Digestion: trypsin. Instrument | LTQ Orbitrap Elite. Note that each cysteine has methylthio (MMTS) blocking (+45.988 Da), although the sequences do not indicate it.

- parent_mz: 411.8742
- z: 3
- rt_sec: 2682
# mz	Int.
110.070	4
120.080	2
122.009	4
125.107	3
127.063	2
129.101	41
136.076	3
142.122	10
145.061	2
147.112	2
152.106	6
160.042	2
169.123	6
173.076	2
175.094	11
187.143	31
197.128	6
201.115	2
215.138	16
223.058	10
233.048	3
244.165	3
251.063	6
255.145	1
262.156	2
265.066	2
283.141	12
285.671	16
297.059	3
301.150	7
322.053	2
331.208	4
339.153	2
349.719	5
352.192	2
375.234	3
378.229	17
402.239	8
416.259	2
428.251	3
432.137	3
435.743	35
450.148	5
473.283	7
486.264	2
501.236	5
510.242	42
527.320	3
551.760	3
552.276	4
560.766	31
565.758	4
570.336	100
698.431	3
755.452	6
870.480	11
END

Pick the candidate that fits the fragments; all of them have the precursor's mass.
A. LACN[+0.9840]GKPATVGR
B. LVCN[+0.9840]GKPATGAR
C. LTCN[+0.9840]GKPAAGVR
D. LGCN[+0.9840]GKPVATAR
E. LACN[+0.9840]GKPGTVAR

Option C, LTCN[+0.9840]GKPAAGVR. Match counts for b and y ions: 2 for A, 1 for B, 13 for C, 1 for D and 1 for E.

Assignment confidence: 99%
Labelled peaks: 331.208: y3 | 473.283: y5 | 570.336: y6 | 285.671: y6++ | 698.431: y7 | 349.719: y7++ | 755.452: y8 | 378.229: y8++ | 870.480: y9 | 435.743: y9++ | 510.242: y10++ | 560.766: y11++ | 215.138: b2 | 551.760: y11-H2O++ | 197.128: b2-H2O | 187.143: a2 | 301.150: internal-N[+0.9840]GK | 322.053: internal-CN[+0.9840]G | 450.148: internal-CN[+0.9840]GK